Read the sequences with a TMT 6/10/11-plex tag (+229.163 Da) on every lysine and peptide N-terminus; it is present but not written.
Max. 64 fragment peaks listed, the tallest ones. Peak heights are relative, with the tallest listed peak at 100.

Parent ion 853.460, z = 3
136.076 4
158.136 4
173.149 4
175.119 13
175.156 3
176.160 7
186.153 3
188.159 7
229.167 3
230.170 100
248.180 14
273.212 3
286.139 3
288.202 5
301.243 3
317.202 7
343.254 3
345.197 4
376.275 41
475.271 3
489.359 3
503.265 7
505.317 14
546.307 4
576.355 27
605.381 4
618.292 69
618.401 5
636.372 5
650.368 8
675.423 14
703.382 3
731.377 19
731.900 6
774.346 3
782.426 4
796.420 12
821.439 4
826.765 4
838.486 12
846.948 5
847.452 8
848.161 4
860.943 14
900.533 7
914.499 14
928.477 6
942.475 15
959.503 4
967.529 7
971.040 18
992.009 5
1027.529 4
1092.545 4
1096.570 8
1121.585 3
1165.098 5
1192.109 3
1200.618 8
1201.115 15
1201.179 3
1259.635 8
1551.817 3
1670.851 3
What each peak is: 136.08 imm. Y | 230.17 intact tag | 317.20 b1 | 376.28 y1 | 475.27 a3 | 503.27 b3 | 505.32 y2 | 576.36 y3 | 618.29 b4 | 650.37 b8²⁺ | 675.42 y4 | 703.38 a5 | 731.38 b5 | 731.90 b9²⁺ | 796.42 b10²⁺ | 838.49 y5 | 847.45 prec-H2O³⁺ | 860.94 b11²⁺ | 914.50 y11²⁺ | 942.48 b7 | 967.53 y6 | 971.04 y12²⁺ | 992.01 b13²⁺ | 1027.53 b14²⁺ | 1096.57 y7 | 1121.59 y15²⁺ | 1259.64 y8
ID: SGEDLPNKYEEYVAEK
ID confidence: 0.99
Modifications: only the fixed ones
Molecular formula: C106[13C]12H183N22[15N]3O37
Intensity explained: 71%
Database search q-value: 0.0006
Measured neutral mass: 2557.358 Da

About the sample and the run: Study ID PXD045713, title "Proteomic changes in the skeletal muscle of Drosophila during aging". Taxon: Drosophila melanogaster. Conditions of this sample: run type: fraction series; strain: w1118; material: thorax (skeletal muscle), male; mixed conditions: age 1 week and 8 weeks; fraction: 7. The peptides result from digestion with trypsin. The spectra come from Orbitrap Fusion, and fragmentation was by HCD.